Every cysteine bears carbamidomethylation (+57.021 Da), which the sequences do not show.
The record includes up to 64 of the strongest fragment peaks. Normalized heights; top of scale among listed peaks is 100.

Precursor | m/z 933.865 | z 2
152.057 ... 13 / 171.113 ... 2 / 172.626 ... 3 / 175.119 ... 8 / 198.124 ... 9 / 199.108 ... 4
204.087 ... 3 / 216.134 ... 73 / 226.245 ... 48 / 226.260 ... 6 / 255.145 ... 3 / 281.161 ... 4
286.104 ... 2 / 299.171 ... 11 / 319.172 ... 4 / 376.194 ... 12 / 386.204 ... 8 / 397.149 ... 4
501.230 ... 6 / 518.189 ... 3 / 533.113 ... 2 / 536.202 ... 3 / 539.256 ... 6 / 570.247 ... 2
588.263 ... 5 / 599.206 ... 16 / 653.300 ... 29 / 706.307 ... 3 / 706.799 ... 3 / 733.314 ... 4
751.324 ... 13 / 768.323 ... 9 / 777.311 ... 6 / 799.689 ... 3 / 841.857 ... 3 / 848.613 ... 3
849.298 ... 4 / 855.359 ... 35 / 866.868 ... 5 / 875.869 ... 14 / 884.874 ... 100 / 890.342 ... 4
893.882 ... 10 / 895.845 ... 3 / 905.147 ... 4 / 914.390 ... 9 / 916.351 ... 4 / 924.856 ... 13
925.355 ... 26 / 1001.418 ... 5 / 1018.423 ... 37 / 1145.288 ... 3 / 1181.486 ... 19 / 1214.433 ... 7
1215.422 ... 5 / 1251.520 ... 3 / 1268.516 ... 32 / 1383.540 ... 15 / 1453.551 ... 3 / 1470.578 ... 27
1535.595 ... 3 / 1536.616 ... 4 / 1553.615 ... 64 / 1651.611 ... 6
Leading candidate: SKT[Phospho]SDSYYSDNYGGSR
Posterior probability: 0.99
Calculated mass: 1865.7105 Da
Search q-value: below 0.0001
Observed mass: 1865.715 Da
Stretches of unproven order: G14-S15
Peaks accounted for:
152.057 ... 13 ? / 171.113 ... 2 ? / 172.626 ... 3 ? / 175.119 ... 8 y1 / 198.124 ... 9 b2-H2O / 199.108 ... 4 b2-NH3
204.087 ... 3 ? / 216.134 ... 73 b2 / 226.245 ... 48 ? / 226.260 ... 6 ? / 255.145 ... 3 ? / 281.161 ... 4 ?
286.104 ... 2 ? / 299.171 ... 11 b3-H3PO4 / 319.172 ... 4 y3 / 376.194 ... 12 y4 / 386.204 ... 8 b4-H3PO4 / 397.149 ... 4 b3
501.230 ... 6 b5-H3PO4 / 518.189 ... 3 ? / 533.113 ... 2 ? / 536.202 ... 3 ? / 539.256 ... 6 y5 / 570.247 ... 2 ?
588.263 ... 5 b6-H3PO4 / 599.206 ... 16 b5 / 653.300 ... 29 y6 / 706.307 ... 3 ? / 706.799 ... 3 ? / 733.314 ... 4 ?
751.324 ... 13 b7-H3PO4 / 768.323 ... 9 y7 / 777.311 ... 6 y14-H3PO4++ / 799.689 ... 3 ? / 841.857 ... 3 ? / 848.613 ... 3 ?
849.298 ... 4 b7 / 855.359 ... 35 y8 / 866.868 ... 5 ? / 875.869 ... 14 ? / 884.874 ... 100 precursor-H3PO4++ / 890.342 ... 4 y15++
893.882 ... 10 ? / 895.845 ... 3 ? / 905.147 ... 4 ? / 914.390 ... 9 b8-H3PO4 / 916.351 ... 4 ? / 924.856 ... 13 precursor-H2O++
925.355 ... 26 precursor-NH3++ / 1001.418 ... 5 b9-H3PO4 / 1018.423 ... 37 y9 / 1145.288 ... 3 ? / 1181.486 ... 19 y10 / 1214.433 ... 7 b10
1215.422 ... 5 ? / 1251.520 ... 3 ? / 1268.516 ... 32 y11 / 1383.540 ... 15 y12 / 1453.551 ... 3 y13-NH3 / 1470.578 ... 27 y13
1535.595 ... 3 ? / 1536.616 ... 4 ? / 1553.615 ... 64 y14-H3PO4 / 1651.611 ... 6 ?

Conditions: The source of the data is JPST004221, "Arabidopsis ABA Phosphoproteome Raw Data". Species of origin: Arabidopsis thaliana. Conditions of this sample: strain: Col-0; genotype: wild type; material: root; treatment: abscisic acid (ABA); dose: 50 µM; time: 0 min; extract: phosphopeptide enrichment (HAMMOC). The protease here was trypsin. Instrument used: Q Exactive. Fragmentation used: HCD.